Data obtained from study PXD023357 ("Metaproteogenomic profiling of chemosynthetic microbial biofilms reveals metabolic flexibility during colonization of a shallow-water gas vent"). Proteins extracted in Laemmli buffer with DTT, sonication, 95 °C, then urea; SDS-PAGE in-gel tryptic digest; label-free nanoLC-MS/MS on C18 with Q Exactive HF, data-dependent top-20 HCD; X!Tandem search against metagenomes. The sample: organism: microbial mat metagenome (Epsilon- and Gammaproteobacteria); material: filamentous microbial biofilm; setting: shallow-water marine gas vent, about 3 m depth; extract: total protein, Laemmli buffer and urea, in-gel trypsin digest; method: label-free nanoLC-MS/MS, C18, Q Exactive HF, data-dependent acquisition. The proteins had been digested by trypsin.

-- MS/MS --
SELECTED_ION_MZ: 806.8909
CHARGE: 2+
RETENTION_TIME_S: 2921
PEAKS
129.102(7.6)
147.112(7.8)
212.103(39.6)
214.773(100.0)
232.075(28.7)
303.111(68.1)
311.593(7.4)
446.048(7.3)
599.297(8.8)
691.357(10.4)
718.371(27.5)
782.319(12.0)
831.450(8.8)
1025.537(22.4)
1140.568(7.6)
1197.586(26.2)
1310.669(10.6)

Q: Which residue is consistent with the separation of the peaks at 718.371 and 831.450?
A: gap=113.079; residue=leucine or isoleucine (L/I); residue mass=113.084

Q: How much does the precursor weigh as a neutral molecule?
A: Computed: 1611.767 Da. Method: (m/z − 1.00728) × 2.

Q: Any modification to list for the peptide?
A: Yes, as follows: carbamidomethylation on C2.

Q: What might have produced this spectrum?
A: AC[+57.0215]ALGDGHISQQEVK, probability 99%

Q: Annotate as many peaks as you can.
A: 129.10 y1-18, 147.11 y1, 232.08 b2, 303.11 b3, 599.30 y11(2+), 691.36 y13(2+), 718.37 y6, 782.32 b8, 831.45 y7, 1025.54 y9, 1140.57 y10, 1197.59 y11, 1310.67 y12

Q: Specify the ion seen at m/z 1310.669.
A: That's y12 at m/z 1310.669, in other words the last 12 residues (LGDGHISQQEVK), charge 1+.

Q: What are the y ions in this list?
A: y1, y6, y7, y9, y10, y11, y12 and y13.

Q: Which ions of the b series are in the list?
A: b2, b3 and b8.

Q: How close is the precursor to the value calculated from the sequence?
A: Calc. m/z 806.8910, error -0.2 ppm.